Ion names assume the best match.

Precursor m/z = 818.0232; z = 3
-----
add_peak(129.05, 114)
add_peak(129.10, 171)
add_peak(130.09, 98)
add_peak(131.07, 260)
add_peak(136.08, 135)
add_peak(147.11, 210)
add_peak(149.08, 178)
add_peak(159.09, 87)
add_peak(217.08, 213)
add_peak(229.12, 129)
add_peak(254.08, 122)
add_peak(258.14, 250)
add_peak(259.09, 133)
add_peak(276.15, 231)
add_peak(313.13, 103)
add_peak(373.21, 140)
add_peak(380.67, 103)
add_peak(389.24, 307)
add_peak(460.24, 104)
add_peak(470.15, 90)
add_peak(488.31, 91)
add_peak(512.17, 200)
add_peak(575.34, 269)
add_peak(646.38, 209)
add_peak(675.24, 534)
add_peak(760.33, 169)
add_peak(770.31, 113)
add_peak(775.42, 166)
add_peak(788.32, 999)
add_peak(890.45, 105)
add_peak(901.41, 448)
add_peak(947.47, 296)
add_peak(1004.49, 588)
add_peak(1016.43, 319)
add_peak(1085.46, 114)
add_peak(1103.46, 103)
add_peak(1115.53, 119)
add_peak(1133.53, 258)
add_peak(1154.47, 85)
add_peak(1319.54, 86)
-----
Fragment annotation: {"147.11": "y1", "276.15": "y2", "389.24": "y3", "488.31": "y4", "575.34": "y5", "646.38": "y6", "775.42": "y7", "890.45": "y8", "947.47": "y9", "1004.49": "y10", "1133.53": "y11", "512.17": "b5", "675.24": "b6", "788.32": "b7", "901.41": "b8", "1016.43": "b9", "1103.46": "b10", "1319.54": "b12", "129.10": "y1-H2O", "130.09": "y1-NH3", "258.14": "y2-H2O", "1115.53": "y11-H2O", "770.31": "b7-H2O", "1085.46": "b10-H2O", "760.33": "a7", "217.08": "int(SE)", "229.12": "int(LD)", "259.09": "int(EE)", "136.08": "Y immonium"}
Top hit: N(deam)GHSDYLLDSSEEGGDEASVIEK [95%]
Elemental formula: C101H154N26O45; Monoisotopic mass: 2451.0561 Da; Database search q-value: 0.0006; From protein: H(+)-exporting diphosphatase (AXG93_4689s1650, A0A176WKK0); Taxon: Marchantia polymorpha

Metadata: The sample was obtained from Marchantia polymorpha. Proteins were digested with trypsin. Fragmentation by HCD; spectra measured on Orbitrap Exploris 480.